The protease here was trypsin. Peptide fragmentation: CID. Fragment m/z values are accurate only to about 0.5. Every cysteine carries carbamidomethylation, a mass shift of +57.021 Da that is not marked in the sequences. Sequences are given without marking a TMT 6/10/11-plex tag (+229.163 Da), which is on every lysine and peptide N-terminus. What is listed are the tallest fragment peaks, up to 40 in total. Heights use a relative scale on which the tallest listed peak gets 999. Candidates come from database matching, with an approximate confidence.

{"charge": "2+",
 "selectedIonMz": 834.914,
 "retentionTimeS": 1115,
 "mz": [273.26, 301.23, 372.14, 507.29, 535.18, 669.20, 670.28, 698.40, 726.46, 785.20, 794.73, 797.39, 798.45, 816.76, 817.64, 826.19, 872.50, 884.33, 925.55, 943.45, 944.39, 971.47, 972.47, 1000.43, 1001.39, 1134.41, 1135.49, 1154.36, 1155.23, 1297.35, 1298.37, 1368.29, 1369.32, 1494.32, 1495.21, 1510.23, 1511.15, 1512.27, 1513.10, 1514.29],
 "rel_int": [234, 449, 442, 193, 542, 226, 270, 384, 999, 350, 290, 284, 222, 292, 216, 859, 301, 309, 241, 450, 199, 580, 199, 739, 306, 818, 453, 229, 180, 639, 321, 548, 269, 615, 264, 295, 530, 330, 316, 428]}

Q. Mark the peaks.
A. y7 (669.20); y8 (726.46); y9 (797.39); y10 (884.33); y11 (971.47); y12 (1134.41); y13 (1297.35); y14 (1368.29); b1 (301.23); b2 (372.14); b3 (535.18); b4 (698.40); b5 (785.20); b6 (872.50); b7 (943.45); b8 (1000.43); b10 (1154.36); b7-H2O (925.55); a1 (273.26); a3 (507.29); a4 (670.28); p-H2O(2+) (826.19); b7 iso1 (944.39); y11 iso1 (972.47); b8 iso1 (1001.39); y12 iso1 (1135.49); b10 iso1 (1155.23); y13 iso1 (1298.37); y14 iso1 (1369.32)

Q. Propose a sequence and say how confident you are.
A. AAYYSSAGPGPGADR
Confidence in the match: very strong
Runners-up: none